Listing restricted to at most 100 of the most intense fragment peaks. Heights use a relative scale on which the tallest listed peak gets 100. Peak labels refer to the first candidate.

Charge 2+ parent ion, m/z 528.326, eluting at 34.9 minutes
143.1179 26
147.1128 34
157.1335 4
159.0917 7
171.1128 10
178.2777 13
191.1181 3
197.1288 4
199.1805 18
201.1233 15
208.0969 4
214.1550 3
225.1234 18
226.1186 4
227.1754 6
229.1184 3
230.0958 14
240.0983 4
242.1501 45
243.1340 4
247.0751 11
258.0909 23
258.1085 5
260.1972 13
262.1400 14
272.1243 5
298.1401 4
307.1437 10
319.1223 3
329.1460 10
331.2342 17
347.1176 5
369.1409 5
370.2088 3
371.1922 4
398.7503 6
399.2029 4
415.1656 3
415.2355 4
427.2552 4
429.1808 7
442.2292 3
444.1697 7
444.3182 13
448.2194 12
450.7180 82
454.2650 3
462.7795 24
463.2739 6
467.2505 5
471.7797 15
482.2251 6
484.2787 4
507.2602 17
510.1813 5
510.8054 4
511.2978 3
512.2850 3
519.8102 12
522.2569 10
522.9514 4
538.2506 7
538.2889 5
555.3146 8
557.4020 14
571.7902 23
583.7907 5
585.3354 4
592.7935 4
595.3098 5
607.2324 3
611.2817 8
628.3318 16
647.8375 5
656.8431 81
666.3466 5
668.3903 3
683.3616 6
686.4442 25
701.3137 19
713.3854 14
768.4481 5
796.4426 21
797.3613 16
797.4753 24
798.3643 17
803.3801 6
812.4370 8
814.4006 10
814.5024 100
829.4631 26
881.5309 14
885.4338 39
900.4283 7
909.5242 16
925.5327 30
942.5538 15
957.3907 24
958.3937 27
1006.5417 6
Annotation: 147.1128 is y1 | 260.1972 is y2 | 331.2342 is y3 | 444.3182 is y4 | 557.4020 is y5 | 686.4442 is y6 | 814.5024 is y7 | 942.5538 is y8 | 471.7797 is y8++ | 242.1501 is b2 | 370.2088 is b3 | 797.4753 is y7-NH3 | 398.7503 is y7-H2O++ | 925.5327 is y8-NH3 | 462.7795 is y8-H2O++ | 463.2739 is y8-NH3++ | 225.1234 is b2-NH3 | 482.2251 is b4-NH3 | 595.3098 is b5-NH3 | 214.1550 is a2 | 519.8102 is precursor-NH3++ | 371.1922 is QEL internal | 427.2552 is ELLA internal | 484.2787 is QELL internal
Candidate: LQQELLAIK (likely); LQQELLALK (long shot)
Mass alone cannot separate the I and L versions.
Precursor neutral mass: 1054.637 Da
Probable second peptide in the scan: AVALYFEDK [z=2] - 171.1128 is b2 | 262.1400 is y2 | 538.2506 is y4 | 701.3137 is y5 | 814.4006 is y6 | 885.4338 is y7

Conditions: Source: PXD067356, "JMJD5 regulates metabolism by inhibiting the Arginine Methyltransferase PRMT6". Species in the dataset: Homo sapiens and Mus musculus. Sample details: genotype: JMJD5 wild type. Enzymatic digestion was performed using trypsin. MS2 spectra: HCD, acquired on Orbitrap Fusion Lumos.